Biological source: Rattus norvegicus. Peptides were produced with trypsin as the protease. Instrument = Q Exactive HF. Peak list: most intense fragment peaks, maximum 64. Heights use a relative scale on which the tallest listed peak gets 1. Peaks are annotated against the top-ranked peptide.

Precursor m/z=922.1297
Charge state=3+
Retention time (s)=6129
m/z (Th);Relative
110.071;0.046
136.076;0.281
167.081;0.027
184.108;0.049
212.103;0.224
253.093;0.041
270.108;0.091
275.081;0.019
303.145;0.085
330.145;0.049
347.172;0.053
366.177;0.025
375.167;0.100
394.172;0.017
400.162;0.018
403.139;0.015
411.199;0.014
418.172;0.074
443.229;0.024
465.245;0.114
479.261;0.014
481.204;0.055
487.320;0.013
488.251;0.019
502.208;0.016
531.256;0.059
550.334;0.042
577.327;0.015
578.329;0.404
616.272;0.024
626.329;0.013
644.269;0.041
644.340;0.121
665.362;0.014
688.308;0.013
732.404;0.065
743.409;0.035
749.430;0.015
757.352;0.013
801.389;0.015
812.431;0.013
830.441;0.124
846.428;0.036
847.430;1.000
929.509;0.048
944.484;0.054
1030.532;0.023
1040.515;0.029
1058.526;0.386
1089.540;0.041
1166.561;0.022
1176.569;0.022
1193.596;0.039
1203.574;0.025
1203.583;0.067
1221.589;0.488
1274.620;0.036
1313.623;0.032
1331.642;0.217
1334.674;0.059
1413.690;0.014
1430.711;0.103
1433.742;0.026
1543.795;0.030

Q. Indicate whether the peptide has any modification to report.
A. Yes, specifically a TMTpro tag on the N-terminus, carbamidomethylation on C1 and carbamidomethylation on C14.

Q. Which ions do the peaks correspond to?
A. {"303.145": "y2+", "418.172": "y3+", "531.256": "y4+", "644.340": "y5+", "743.409": "y6+", "830.441": "y7+", "929.509": "y8+", "1089.540": "y9+", "1203.583": "y10+", "1274.620": "y11+", "1331.642": "y12+", "1430.711": "y13+", "1543.795": "y14+", "465.245": "b1+", "578.329": "b2+", "732.404": "b4+", "847.430": "b5+", "944.484": "b6+", "1058.526": "b7+", "1221.589": "b8+", "1334.674": "b9+", "1433.742": "b10+", "400.162": "y3-H2O+", "626.329": "y5-H2O+", "812.431": "y7-H2O+", "1313.623": "y12-H2O+", "1413.690": "y13-NH3+", "1040.515": "b7-H2O+", "550.334": "a2+", "1030.532": "a7+", "1193.596": "a8+", "184.108": "internal-PN-CO", "212.103": "internal-PN", "253.093": "internal-DH", "270.108": "internal-PGD", "275.081": "internal-NC[+57.0215]", "366.177": "internal-IDH", "375.167": "internal-PNY", "403.139": "internal-GANC[+57.0215]", "479.261": "internal-LIDH", "481.204": "internal-PGDPN", "488.251": "internal-PNYL", "644.269": "internal-PGDPNY", "110.071": "imm. H", "136.076": "imm. Y"}

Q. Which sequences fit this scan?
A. [+304.2071]-C[+57.0215]LPGDPNYLVGANC[+57.0215]VSVLIDHF
Match confidence: very strong, 99%

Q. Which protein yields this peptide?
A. Tight junction protein ZO-1 (Tjp1, A0A0G2K2P5), residues 1744 to 1765.

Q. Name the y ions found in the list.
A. y2, y3, y4, y5, y6, y7, y8, y9, y10, y11, y12, y13 and y14.

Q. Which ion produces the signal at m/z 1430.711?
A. m/z 1430.711 is y13+: the last 13 residues (VGANCVSVLIDHF), charge 1+.